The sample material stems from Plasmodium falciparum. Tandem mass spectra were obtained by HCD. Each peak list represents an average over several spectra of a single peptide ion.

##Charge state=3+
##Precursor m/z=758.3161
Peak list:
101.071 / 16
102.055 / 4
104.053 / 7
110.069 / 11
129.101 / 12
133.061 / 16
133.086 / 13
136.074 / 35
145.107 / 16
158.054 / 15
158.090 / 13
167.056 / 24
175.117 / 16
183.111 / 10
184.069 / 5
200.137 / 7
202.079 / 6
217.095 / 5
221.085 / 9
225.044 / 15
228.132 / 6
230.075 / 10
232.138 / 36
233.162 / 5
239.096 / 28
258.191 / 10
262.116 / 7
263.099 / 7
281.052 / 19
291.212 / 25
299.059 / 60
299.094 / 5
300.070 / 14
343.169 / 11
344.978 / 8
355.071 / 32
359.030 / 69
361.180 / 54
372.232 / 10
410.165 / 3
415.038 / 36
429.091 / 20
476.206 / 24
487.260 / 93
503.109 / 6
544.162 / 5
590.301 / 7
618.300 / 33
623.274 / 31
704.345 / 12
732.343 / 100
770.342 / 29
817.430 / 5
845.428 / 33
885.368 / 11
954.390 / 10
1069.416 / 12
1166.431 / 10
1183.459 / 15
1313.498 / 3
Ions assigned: 175.12 = y1, 232.14 = y2, 361.18 = y3, 476.21 = y4, 623.27 = y5, 770.34 = y6, 885.37 = y7, 258.19 = b1, 372.23 = b2, 487.26 = b3, 618.30 = b4, 732.34 = b5, 845.43 = b6, 158.09 = y1-NH3, 343.17 = y3-H2O, 954.39 = y8-H3PO4, 1069.42 = y9-H3PO4, 1183.46 = y10-H3PO4, 590.30 = a4, 704.35 = a5, 817.43 = a6, 200.14 = int NL-CO, 202.08 = int ND-CO, 228.13 = int NL, 230.08 = int ND, 262.12 = int FN, 263.10 = int DF, 410.17 = int DFF, 102.06 = imm(E), 104.05 = imm(M), 145.11 = tag ion
Call: [+144.1021]-INDMNLFNDS[+79.9663]DFFDEGR
Posterior probability: 99%
Alternatives: none
Mods: an iTRAQ 4-plex tag on the N-terminus and phosphorylation on S10
Elemental formula: C92[13C]3H138N24[15N]O36PS
Stretches of unproven order: F7-S10